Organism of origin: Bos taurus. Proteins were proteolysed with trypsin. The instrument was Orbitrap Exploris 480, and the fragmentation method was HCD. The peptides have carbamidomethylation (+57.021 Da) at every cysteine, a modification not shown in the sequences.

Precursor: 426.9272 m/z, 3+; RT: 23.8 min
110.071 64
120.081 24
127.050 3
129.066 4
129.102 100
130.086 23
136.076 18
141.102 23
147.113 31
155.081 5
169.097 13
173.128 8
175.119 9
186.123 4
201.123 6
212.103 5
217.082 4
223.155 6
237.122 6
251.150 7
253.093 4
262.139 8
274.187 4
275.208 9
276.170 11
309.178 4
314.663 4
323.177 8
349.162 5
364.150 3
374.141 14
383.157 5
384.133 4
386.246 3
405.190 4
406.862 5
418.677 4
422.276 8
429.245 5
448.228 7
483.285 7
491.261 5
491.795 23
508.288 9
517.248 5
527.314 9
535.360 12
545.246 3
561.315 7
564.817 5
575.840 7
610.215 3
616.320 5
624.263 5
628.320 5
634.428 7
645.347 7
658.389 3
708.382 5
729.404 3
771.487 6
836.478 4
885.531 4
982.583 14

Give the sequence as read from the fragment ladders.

The neutral mass of the precursor (m/z 426.9272, 3+) is 1277.760 Da.

Start at 19.018 (water plus a proton) and follow the y series from the C-terminus:
y1 147.113: +128.095 = K
y2 275.208: +128.095 = K
y3 422.276: +147.068 = F
y4 535.360: +113.084 = L/I
y5 634.428: +99.068 = V
y6 771.487: +137.059 = H
y7 885.531: +114.044 = N
y8 982.583: +97.052 = P
Taking the last y ion from MH+ leaves 296.18 = an unresolved gap

b series | from N-terminus | start H+ (1.007):
b? 508.288: +507.281 = an unresolved gap
b? 645.347: +137.059 = H

Sequence with mass gaps: {296.18}PNHVLFKK. I and L are not distinguished.

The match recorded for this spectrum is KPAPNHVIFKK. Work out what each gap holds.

296.18 = KPA (calculated 296.185)
The peptide's calculated mass is 1277.761 Da.

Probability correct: 99%
Peaks accounted for: 110.07 immonium H | 120.08 immonium F | 129.10 y1-H2O | 130.09 y1-NH3 | 141.10 PA-CO internal | 147.11 y1 | 169.10 PA internal | 212.10 PN internal | 275.21 y2 | 276.17 FK internal | 314.66 b6-NH3++ | 323.18 b6++ | 349.16 PNH internal | 386.25 y6++ | 422.28 y3 | 448.23 PNHV internal | 483.29 y8-NH3++ | 491.26 b5-NH3 | 491.80 y8++ | 508.29 b5 | 517.25 PAPNH internal | 527.31 y9++ | 535.36 y4 | 561.32 PNHVI internal | 575.84 y10++ | 616.32 PAPNHV internal | 628.32 b6-NH3 | 634.43 y5 | 645.35 b6 | 708.38 PNHVIF internal | 771.49 y6 | 885.53 y7 | 982.58 y8